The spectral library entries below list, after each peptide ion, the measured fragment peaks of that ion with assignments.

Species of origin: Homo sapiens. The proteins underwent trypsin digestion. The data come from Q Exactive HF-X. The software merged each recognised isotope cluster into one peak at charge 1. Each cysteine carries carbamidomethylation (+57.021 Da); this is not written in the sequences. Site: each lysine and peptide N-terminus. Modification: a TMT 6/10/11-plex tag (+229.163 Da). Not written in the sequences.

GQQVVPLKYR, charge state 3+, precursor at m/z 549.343
101.071 <0.05> imm(Q)
110.071 <0.10>
112.051 <0.04>
112.087 <0.03> imm(R-NH3)
136.076 <0.04> imm(Y)
158.092 <0.02> y1-NH3
175.119 <0.15> y1
188.160 <0.02>
216.642 <0.03>
230.170 <0.26> intact tag
257.123 <0.05> internal-QQ
287.191 <0.04> b1
338.182 <0.04> y2
363.722 <0.04>
376.276 <0.05>
387.255 <0.02> a2
415.250 <0.11> b2
432.277 <0.10>
473.328 <0.04>
515.314 <0.06> a3
531.775 <0.02>
543.309 <0.41> b3
551.303 <0.03>
568.402 <0.04> internal-PLK
614.383 <0.06> a4
642.378 <0.24> b4
741.446 <0.09> b5
845.546 <0.05>
888.551 <0.15> y5-NH3
905.578 <0.45> y5
1004.647 <0.11> y6
1103.714 <0.04> y7
1309.843 <0.04>
1330.760 <0.09>
1337.776 <0.03>
1416.854 <0.03>
1471.865 <0.06>
1488.891 <0.50>
1492.902 <0.16>
1647.019 <1.00>
Assignment confidence: confident, 99%

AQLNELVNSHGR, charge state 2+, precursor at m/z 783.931
110.071 <0.07> imm(H)
175.119 <0.09> y1
213.101 <0.02>
230.170 <0.13> intact tag
232.140 <0.02> y2
273.212 <0.05> a1
289.162 <0.03>
301.207 <0.09> b1
338.182 <0.09>
352.173 <0.02> y3-NH3
369.199 <0.03> y3
401.271 <0.03> a2
429.266 <0.10> b2
456.231 <0.02> y4
514.355 <0.02> a3
542.350 <0.04> b3
553.248 <0.02> y5-NH3
570.274 <0.02> y5
656.395 <0.03> b4
669.341 <0.02> y6
757.441 <0.02>
775.427 <0.03>
786.439 <0.04>
898.520 <0.03> b6
899.523 <0.03>
998.592 <0.02>
1025.512 <0.06> y9
1111.632 <0.03> b8
1139.598 <0.06>
1198.664 <0.02> b9
1250.632 <0.02>
1267.658 <0.05>
1338.694 <0.04>
1392.707 <0.05>
1409.730 <0.21>
1410.767 <0.02>
1412.738 <0.14>
1507.827 <0.03>
1550.832 <0.13>
1567.859 <1.00>
Assignment confidence: confident, 99%

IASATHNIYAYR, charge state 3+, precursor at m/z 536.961
102.055 <0.05>
110.071 <1.00> imm(H)
120.081 <0.26>
136.076 <0.14> imm(Y)
158.060 <0.05>
159.092 <0.07>
175.087 <0.45>
175.119 <0.11> y1
209.103 <0.05>
213.773 <0.06>
230.170 <0.41> intact tag
248.181 <0.04>
321.155 <0.06> y2-NH3
343.254 <0.05> b1
345.197 <0.08>
376.276 <0.35>
416.234 <0.07>
447.313 <0.69>
458.281 <0.05>
501.323 <0.09> b3
517.283 <0.06>
545.277 <0.27>
572.283 <0.07> y4
572.361 <0.11> b4
584.372 <0.44>
629.380 <0.04>
646.325 <0.18>
655.396 <0.05> b5-H2O
673.408 <0.14> b5
674.320 <0.70>
678.404 <0.05>
685.366 <0.06> y5
799.410 <0.09> y6
876.394 <0.06>
877.397 <0.19>
917.584 <0.11>
924.509 <0.07> b7
971.535 <0.08>
1024.465 <0.09>
1453.794 <0.07>
Assignment confidence: confident, 99%